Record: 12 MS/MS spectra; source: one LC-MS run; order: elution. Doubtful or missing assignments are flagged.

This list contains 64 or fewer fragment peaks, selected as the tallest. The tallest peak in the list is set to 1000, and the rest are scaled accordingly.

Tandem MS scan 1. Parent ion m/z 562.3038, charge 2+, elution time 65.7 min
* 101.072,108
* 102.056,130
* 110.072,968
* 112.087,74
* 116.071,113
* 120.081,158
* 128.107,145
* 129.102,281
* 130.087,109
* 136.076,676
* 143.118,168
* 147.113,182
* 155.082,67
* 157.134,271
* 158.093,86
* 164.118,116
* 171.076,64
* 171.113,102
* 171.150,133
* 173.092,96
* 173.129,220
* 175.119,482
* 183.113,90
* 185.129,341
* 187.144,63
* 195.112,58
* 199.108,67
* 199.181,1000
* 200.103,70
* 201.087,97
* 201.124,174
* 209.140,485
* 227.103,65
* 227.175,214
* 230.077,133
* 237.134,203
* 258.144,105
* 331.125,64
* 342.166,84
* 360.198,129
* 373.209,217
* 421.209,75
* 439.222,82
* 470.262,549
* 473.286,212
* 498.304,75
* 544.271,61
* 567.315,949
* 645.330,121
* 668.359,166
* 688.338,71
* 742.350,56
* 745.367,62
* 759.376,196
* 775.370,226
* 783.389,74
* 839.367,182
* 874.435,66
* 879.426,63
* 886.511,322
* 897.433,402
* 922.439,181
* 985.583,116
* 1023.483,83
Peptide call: LINDTPPPEK (99%)
Chemical formula: C50H82N12O17; Precursor mass error: +0.9 ppm; Organism: Bordetella bronchiseptica; Order not shown by the fragments: P8-E9
Fragment matches: a_2 (199.181), y_5 (567.315), y_4 (470.262), y_8 (897.433), y_1-H2O (129.102), y_3 (373.209), b_2 (227.175), y_1 (147.113), y_6 (668.359), immonium E (102.056), y_1-NH3 (130.087), y_2-H2O (258.144), b_4-NH3 (439.222), internal PPPE (421.209), y_7 (783.389), internal NDT (331.125), y_8-H2O (879.426)

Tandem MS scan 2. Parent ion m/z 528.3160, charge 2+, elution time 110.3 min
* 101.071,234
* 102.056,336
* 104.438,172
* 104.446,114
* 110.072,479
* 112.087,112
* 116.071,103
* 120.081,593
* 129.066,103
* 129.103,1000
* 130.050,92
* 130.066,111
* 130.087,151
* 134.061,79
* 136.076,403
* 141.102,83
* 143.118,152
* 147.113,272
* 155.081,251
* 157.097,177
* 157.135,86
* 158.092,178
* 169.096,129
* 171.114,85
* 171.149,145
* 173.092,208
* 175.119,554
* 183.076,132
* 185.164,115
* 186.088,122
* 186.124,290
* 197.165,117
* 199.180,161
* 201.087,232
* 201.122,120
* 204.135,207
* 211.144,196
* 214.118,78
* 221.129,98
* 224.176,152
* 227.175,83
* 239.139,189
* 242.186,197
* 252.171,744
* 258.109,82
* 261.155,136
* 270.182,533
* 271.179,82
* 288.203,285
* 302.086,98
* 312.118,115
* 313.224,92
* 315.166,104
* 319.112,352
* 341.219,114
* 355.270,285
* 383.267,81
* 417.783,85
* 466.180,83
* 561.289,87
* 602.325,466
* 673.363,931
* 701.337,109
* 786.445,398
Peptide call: [Formyl]-KLIAGGAELR (70%)
Fragment matches: a_1 (129.103), y_7 (673.363), b_2-H2O (252.171), y_1 (175.119), b_2 (270.182), y_6 (602.325), y_8 (786.445), immonium E (102.056), y_2 (288.203), a_3 (355.270), internal AG-CO (101.071), internal AE (201.087), internal AE-CO (173.092), a_2 (242.186), y_1-NH3 (158.092), b_1 (157.097), internal LI-CO (199.180), internal AE-H2O (183.076), internal AGG (186.088), immonium R-NH3 (112.087), internal AG (129.066), internal LI (227.175), y_2-NH3 (271.179), internal GAE (258.109), b_3 (383.267)

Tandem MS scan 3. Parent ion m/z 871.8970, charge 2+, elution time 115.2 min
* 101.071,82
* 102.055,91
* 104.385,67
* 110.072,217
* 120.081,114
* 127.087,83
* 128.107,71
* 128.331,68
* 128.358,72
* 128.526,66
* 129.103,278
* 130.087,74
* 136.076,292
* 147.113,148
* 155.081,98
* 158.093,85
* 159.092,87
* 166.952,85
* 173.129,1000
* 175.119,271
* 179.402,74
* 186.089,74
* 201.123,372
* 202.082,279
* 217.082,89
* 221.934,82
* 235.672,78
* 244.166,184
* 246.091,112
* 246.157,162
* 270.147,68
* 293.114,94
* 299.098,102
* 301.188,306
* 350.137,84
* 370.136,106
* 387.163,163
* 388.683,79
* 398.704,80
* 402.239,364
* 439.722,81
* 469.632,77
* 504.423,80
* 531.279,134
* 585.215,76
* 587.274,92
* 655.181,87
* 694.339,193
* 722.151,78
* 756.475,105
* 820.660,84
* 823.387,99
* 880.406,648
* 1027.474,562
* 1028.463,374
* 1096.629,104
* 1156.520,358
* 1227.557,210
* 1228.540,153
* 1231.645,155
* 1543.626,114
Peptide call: SISNNAEFGEYETGPK (99%)
Chemical formula: C75H111N19O29; Precursor mass error: -0.0 ppm; Organism: Bordetella bronchiseptica; Order not shown by the fragments: S1-I2, S3-N5
Fragment matches: a_2 (173.129), y_8 (880.406), y_9 (1027.474), b_2 (201.123), y_4 (402.239), y_10 (1156.520), y_3 (301.188), immonium Y (136.076), internal SN (202.082), y_1-H2O (129.103), y_11 (1227.557), y_6 (694.339), y_2 (244.166), internal SNNA (387.163), y_1 (147.113), y_5 (531.279), immonium F (120.081), y_7 (823.387), internal GP (155.081), internal EY (293.114), b_6 (587.274), immonium E (102.055), internal NA-CO (158.093), internal GEY (350.137), internal GP-CO (127.087), y_1-NH3 (130.087), internal NA (186.089), b_3-H2O (270.147)

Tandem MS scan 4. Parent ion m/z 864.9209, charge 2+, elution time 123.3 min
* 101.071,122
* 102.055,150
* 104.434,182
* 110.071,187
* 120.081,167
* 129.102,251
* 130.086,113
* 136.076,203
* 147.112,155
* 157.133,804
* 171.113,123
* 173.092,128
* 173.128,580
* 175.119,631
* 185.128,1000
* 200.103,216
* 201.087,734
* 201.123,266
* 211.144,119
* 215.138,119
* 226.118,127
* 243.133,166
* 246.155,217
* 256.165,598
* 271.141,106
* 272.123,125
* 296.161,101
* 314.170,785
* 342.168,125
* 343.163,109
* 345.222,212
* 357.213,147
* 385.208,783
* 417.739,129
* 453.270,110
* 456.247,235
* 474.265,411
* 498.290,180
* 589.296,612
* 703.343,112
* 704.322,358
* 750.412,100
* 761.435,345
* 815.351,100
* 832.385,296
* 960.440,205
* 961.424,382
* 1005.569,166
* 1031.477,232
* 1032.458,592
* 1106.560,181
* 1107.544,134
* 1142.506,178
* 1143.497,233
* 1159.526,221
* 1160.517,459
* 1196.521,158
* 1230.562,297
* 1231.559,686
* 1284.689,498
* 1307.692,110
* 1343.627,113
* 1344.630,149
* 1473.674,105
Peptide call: AIAELAQAEQN[Deamidated]DEVAR (98%)
Chemical formula: C71H117N21O29; Precursor mass error: -3.1 ppm; Organism: Bordetella bronchiseptica; Order not shown by the fragments: A1-I2
Fragment matches: b_2 (185.128), a_2 (157.133), internal IAE (314.170), b_4 (385.208), internal AE (201.087), y_11 (1231.559), y_1 (175.119), y_5 (589.296), b_3 (256.165), y_9 (1032.458), y_10 (1160.517), y_4 (474.265), y_8 (961.424), y_6 (704.322), y_7 (832.385), y_10-NH3 (1143.497), y_2 (246.155), internal AQ (200.103), y_3 (345.222), b_5 (498.290), y_10-H2O (1142.506), internal EL (243.133), immonium E (102.055), y_12 (1344.630), a_4 (357.213), internal AE-CO (173.092), internal VA (171.113), immonium Q (101.071), internal EL-CO (215.138), internal AQA (271.141), y_13 (1473.674), internal IAE-H2O (296.161), y_7-NH3 (815.351), b_8-H2O (750.412)

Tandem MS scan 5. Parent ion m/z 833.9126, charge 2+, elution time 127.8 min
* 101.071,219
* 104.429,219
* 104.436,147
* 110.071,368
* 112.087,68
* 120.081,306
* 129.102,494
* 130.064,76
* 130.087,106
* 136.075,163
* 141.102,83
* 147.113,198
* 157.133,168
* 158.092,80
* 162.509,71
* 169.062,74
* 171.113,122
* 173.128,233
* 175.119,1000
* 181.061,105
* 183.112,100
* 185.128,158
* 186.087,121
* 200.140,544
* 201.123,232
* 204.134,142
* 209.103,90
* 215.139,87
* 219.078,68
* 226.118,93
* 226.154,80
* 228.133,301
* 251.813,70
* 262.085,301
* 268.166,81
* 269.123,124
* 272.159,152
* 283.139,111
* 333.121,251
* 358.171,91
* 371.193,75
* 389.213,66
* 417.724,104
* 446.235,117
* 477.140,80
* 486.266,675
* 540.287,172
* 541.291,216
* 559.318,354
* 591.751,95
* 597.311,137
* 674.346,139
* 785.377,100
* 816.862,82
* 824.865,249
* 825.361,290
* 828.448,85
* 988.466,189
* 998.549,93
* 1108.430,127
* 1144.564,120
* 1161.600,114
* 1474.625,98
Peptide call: M[Oxidation]NATAYGLLTQPGQGK picked at isotope +1 (98%)
Chemical formula: C71H116N20O24S; Organism: Bordetella bronchiseptica; Order not shown by the fragments: M1-N2, T4-L8, L9-Q11, G13-Q14
Fragment matches: y_5 (486.266), y_1-H2O (129.102), b_2 (262.085), b_3 (333.121), immonium Q (101.071), y_1 (147.113), immonium Y (136.075), y_2 (204.134), b_3-CH4SO (269.123), y_1-NH3 (130.087), y_8 (828.448), y_4 (389.213)

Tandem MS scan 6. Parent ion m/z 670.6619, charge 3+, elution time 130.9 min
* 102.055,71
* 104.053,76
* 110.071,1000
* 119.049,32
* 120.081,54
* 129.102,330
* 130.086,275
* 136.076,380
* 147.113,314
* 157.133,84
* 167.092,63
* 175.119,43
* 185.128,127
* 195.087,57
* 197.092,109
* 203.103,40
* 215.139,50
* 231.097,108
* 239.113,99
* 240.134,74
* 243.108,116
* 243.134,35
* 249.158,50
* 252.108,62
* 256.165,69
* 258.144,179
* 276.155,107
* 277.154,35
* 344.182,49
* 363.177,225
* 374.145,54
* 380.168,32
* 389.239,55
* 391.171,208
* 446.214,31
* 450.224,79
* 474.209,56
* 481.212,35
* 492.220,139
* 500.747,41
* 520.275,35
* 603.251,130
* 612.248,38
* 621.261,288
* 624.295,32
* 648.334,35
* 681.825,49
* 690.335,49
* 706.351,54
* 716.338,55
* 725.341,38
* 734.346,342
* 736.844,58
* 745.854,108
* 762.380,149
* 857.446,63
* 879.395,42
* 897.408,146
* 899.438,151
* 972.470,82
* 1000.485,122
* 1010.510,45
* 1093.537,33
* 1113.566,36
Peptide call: VN[Ammonia-loss]GHTEIYITHNQMLEK (70%)
Fragment matches: immonium H (110.071), immonium Y (136.076), b_7 (734.346), y_1-H2O (129.102), y_1 (147.113), b_6 (621.261), y_1-NH3 (130.086), a_4 (363.177), b_4 (391.171), y_2-H2O (258.144), y_7 (899.438), y_6 (762.380), b_8 (897.408), b_5 (492.220), b_6-H2O (603.251), y_8 (1000.485), internal NQ (243.108), b_2 (197.092), b_13²⁺ (745.854), internal TE (231.097), y_2 (276.155), internal HT (239.113), y_7²⁺ (450.224), immonium M (104.053), immonium E (102.055), internal GH-CO (167.092), internal HN (252.108), b_13-H2O²⁺ (736.844), internal GH (195.087), b_5-H2O (474.209), b_7-H2O (716.338), y_3 (389.239), b_4-NH3 (374.145), a_7 (706.351), internal IT (215.139), internal IY-CO (249.158), internal TEI (344.182), b_12²⁺ (681.825), b_8-H2O (879.395), y_8²⁺ (500.747), internal TE-CO (203.103), y_9 (1113.566), y_4 (520.275), internal EI (243.134), internal THNQ (481.212), internal IY (277.154), y_5 (648.334), b_10-H2O (1093.537), internal HNQ (380.168)

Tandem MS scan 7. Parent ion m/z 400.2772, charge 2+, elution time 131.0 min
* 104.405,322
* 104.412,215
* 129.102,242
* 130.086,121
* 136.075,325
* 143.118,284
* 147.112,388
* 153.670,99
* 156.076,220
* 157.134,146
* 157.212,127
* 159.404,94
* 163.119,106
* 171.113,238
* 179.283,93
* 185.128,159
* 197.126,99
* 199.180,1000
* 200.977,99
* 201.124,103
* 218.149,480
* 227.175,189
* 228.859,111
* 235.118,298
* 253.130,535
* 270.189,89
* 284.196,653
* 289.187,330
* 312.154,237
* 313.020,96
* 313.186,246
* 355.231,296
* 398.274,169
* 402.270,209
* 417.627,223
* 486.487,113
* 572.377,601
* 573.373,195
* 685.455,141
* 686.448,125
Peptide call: ILGILAAK picked at isotope +1 (99%)
Chemical formula: C38H71N9O9; Organism: Bordetella bronchiseptica; Order not shown by the fragments: none
Fragment matches: a_2 (199.180), b_3 (284.196), y_6 (572.377), y_2 (218.149), y_1 (147.112), y_3 (289.187), internal GILA (355.231), internal LG-CO (143.118), y_1-H2O (129.102), internal LG (171.113), y_4 (402.270), b_2 (227.175), internal LA (185.128), internal LA-CO (157.134), y_7 (685.455), y_1-NH3 (130.086), y_2-NH3 (201.124)

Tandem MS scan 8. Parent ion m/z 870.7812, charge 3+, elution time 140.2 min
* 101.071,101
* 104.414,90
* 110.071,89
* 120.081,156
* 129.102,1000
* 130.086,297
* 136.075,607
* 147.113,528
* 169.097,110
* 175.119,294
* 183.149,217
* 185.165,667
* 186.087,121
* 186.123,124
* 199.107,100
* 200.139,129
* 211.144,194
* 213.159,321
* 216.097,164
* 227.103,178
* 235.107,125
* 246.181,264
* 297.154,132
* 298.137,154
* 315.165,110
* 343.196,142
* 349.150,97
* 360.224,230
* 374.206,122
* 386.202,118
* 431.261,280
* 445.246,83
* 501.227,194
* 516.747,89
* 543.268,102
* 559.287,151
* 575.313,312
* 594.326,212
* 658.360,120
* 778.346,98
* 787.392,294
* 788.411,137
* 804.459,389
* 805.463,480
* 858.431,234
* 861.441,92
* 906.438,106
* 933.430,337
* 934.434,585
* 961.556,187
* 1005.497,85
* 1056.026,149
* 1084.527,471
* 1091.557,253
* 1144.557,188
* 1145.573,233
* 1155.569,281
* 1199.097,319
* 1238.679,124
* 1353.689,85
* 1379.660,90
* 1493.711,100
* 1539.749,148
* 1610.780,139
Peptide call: VLSGAATAARPYPAQAPEAPDALSER picked at isotope +1 (90%)
Chemical formula: C113H181N33O38; Organism: Bordetella bronchiseptica; Order not shown by the fragments: V1-L2, S3-A5, A8-Q15, P17-E18, P20-D21, A22-E25
Fragment matches: a_2 (185.165), immonium Y (136.075), y_10 (1084.527), b_2 (213.159), y_24²⁺ (1199.097), y_5 (575.313), y_1 (175.119), y_7 (787.392), y_11 (1155.569), y_21²⁺ (1091.557), y_8 (858.431), internal SGA (216.097), internal APE (298.137), y_20²⁺ (1056.026), internal PAQ (297.154), internal AATA (315.165), immonium Q (101.071), y_19²⁺ (1005.497)

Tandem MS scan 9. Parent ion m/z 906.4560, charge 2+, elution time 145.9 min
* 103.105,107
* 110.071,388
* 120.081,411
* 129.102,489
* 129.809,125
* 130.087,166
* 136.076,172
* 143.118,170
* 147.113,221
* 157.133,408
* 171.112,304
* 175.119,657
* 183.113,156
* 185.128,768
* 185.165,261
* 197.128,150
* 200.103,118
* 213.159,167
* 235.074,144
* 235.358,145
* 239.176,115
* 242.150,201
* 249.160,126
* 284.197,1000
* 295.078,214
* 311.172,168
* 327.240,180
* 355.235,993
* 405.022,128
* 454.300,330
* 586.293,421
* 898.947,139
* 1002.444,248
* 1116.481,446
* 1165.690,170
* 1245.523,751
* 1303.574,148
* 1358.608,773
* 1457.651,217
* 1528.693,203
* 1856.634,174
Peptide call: ALVAVLENC[Carbamidomethyl]QQAD[Dehydrated]GSVR (75%) / ALVAVLENC[Carbamidomethyl]QQADGS[Dehydrated]VR (5%)
Organism: Bordetella bronchiseptica
Fragment matches, taking the likeliest candidate: b_3 (284.197), b_4 (355.235), y_12 (1358.608), b_2 (185.128), y_11 (1245.523), y_1 (175.119), y_10 (1116.481), y_6 (586.293), a_2 (157.133), b_5 (454.300), internal VA (171.112), internal LV-CO (185.165), y_9 (1002.444), y_14 (1528.693), a_4 (327.240), internal VA-CO (143.118), internal LV (213.159), internal QA (200.103)

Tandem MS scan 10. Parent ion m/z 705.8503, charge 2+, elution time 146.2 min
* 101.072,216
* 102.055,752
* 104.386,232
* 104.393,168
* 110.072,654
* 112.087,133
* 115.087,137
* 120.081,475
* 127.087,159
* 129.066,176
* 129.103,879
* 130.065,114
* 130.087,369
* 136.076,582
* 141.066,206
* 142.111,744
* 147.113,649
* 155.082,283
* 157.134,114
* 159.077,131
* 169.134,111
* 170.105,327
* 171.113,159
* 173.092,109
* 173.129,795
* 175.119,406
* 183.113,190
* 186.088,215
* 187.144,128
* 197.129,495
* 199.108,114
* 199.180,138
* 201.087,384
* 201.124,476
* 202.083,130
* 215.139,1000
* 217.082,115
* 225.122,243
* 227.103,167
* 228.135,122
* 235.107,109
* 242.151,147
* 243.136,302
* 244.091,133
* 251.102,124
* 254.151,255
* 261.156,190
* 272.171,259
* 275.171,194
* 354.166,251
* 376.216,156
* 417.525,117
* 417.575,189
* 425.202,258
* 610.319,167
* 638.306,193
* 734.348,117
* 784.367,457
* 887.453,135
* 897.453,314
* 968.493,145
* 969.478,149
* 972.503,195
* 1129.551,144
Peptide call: ELEAALC[Propionamide]AYTGAK (75%)
Fragment matches: a_2 (215.139), y_1-H2O (129.103), a_1 (102.055), y_1 (147.113), immonium Y (136.076), y_2-NH3 (201.124), y_7 (784.367), y_1-NH3 (130.087), y_8 (897.453), b_2 (243.136), b_4-H2O (425.202), b_3-H2O (354.166), b_2-H2O (225.122), y_3 (275.171), y_6 (610.319), y_4 (376.216), y_9 (968.493)

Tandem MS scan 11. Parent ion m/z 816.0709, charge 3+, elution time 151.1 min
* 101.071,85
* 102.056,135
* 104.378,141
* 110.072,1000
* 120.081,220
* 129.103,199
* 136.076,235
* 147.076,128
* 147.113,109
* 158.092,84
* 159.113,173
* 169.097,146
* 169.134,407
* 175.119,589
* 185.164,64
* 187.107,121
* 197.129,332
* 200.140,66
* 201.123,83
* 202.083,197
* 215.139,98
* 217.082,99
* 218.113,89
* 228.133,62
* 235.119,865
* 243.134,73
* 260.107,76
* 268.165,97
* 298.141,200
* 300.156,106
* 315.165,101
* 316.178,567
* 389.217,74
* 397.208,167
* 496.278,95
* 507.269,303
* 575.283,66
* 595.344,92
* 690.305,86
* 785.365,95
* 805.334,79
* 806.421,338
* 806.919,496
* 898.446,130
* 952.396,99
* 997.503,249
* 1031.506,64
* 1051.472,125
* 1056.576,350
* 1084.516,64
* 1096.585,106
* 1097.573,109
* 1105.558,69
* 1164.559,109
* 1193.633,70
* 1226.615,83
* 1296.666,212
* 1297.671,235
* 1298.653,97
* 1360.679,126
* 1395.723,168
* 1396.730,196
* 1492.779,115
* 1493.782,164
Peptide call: RVTM[Oxidation]ELGGHSPVLVFDDADVDR picked at isotope +2 (90%)
Chemical formula: C104H166N30O36S; Organism: Bordetella bronchiseptica; Order not shown by the fragments: R1-H9, P11-V12, A18-D19, V20-D21
Fragment matches: immonium H (110.072), y_1 (175.119), b_9 (997.503), b_2-NH3²⁺ (120.081), b_14 M+1 (1493.782), immonium E (102.056), y_12 (1360.679), y_9 (1051.472), b_14 (1492.779), y_10 (1164.559), internal ELG (300.156), y_8 (952.396), y_6 (690.305), y_1-NH3 (158.092), y_7 (805.334), y_3 (389.217), y_5 (575.283), b_10 (1084.516), internal LGG (228.133)

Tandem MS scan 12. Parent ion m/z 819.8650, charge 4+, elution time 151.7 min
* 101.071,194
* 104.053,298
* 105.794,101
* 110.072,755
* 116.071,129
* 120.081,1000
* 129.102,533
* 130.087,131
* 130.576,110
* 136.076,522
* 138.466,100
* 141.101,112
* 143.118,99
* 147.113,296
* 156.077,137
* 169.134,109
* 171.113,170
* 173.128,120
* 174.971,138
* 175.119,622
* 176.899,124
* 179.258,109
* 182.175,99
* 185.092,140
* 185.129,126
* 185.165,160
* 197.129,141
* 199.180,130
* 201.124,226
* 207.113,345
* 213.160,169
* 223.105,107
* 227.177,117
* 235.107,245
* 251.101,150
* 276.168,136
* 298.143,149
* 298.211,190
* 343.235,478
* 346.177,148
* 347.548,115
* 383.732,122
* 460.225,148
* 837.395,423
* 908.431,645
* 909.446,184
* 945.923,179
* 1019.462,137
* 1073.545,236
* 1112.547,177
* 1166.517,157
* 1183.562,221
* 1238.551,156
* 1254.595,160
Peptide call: SFEM[Oxidation]AHAVQHTTGQAFMMAFQAGGPHAQDR picked at isotope +1 (25%) / SFEMAHAVQHTTGQAFM[Oxidation]MAFQAGGPHAQDR picked at isotope +1 (20%) / SFEM[Oxidation]AHAVQ[Deamidated]HTTGQAFMMAFQAGGPHAQDR (5%) / SFEM[Oxidation]AHAVQHTTGQ[Deamidated]AFMMAFQAGGPHAQDR (5%)
Fragment matches, taking the likeliest candidate: immonium F (120.081), immonium H (110.072), y_9 (908.431), y_1 (175.119), y_8 (837.395), a_2 (207.113), immonium M (104.053), b_2 (235.107), y_11 (1183.562), immonium Q (101.071), b_17²⁺ (945.923), internal AV (171.113), y_12 (1254.595), y_11-NH3 (1166.517), y_10-NH3 (1019.462), internal AV-CO (143.118)

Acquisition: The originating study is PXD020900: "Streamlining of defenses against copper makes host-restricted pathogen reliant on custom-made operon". Taxon: Bordetella bronchiseptica. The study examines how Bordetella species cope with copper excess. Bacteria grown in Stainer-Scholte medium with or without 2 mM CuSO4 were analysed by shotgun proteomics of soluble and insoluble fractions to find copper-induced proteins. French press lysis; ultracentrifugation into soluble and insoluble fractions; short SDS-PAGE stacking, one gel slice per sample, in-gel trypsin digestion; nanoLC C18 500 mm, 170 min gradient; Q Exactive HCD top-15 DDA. Sample details: material: cells; medium: Stainer-Scholte medium. The proteins were cleaved with trypsin. Mass spectrometer used: Q Exactive.